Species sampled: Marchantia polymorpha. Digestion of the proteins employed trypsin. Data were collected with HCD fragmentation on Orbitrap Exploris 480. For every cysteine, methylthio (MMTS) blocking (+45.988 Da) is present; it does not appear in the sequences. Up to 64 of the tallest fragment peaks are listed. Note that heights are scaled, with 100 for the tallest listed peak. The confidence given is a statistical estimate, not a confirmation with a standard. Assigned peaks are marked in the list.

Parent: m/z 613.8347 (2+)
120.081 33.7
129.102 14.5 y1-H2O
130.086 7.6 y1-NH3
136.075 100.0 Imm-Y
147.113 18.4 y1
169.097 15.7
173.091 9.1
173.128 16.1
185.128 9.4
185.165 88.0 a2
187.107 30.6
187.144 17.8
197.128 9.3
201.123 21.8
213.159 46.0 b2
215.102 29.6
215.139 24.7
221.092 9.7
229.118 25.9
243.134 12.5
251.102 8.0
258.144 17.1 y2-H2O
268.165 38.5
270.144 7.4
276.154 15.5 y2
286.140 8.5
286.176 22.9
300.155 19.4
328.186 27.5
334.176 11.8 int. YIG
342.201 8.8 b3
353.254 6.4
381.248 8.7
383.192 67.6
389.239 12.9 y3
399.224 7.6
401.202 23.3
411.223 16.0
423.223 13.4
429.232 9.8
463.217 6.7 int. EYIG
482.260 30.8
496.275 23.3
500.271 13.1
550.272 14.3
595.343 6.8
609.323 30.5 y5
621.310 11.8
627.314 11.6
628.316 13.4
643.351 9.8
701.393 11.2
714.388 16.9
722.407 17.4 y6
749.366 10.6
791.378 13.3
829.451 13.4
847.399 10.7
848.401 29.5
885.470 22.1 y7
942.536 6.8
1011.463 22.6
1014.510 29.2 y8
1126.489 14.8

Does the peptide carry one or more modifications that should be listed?
No modification to report.

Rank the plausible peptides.
VLEYIGYLEK - 99%

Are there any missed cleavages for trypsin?
Missed cleavages: none.